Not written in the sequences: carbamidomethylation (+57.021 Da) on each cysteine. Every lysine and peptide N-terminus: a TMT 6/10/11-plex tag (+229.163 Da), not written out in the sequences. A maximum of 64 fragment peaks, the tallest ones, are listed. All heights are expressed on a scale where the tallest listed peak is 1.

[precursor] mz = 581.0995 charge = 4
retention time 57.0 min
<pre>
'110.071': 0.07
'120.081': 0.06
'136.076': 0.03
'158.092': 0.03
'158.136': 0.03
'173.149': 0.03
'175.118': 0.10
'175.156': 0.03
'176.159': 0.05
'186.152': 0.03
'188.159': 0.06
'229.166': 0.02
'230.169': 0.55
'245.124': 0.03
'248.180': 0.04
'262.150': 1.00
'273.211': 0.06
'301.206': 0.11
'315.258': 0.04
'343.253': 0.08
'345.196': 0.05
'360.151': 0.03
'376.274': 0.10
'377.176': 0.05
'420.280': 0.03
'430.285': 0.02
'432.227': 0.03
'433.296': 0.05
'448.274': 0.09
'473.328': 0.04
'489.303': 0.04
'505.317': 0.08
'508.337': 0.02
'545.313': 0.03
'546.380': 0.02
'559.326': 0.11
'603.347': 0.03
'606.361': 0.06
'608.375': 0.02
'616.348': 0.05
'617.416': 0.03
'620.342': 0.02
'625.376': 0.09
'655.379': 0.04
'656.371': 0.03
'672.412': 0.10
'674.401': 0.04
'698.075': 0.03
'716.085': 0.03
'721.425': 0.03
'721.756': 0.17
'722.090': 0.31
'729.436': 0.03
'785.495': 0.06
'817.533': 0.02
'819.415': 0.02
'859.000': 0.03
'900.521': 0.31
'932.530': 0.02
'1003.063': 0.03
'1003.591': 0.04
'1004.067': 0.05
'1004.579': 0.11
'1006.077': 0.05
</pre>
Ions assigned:
376.274: y1 +K
505.317: y2 +E
620.342: y3 +D
489.303: y4++ +K
625.376: y10+++
674.401: y11+++ +F
301.206: b1 +A
448.274: b2 +F
508.337: b5++ +PLK
608.375: b7++ +AE
606.361: b10+++ +EKD
545.313: y5-NH3++
900.521: b10-NH3++
273.211: a1
420.280: a2
616.348: internal EEK
120.081: imm(F)
230.169: whole tag
Proposed sequence: AFPLKAEEKDEK
Assignment confidence: secure, 99%
Runners-up: none in contention
Theoretical neutral mass: 2320.3814 Da | Mass error: -5.4 ppm | Matched intensity: 35% | Bond coverage: 8 of 11 | Taxon: Mus musculus | Observed mass: 2320.369 Da

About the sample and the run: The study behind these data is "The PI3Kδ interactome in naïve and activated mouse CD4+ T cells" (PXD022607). Sampled organism(s): Mus musculus. Experimental condition: material: CD4+ T cell blasts; extract: streptavidin affinity purification; mixed: p110δ-AviTag vs control pull-down, unstimulated vs TCR-stimulated. Proteolytic enzyme: trypsin. Instrument: Q Exactive Plus; fragmentation: HCD.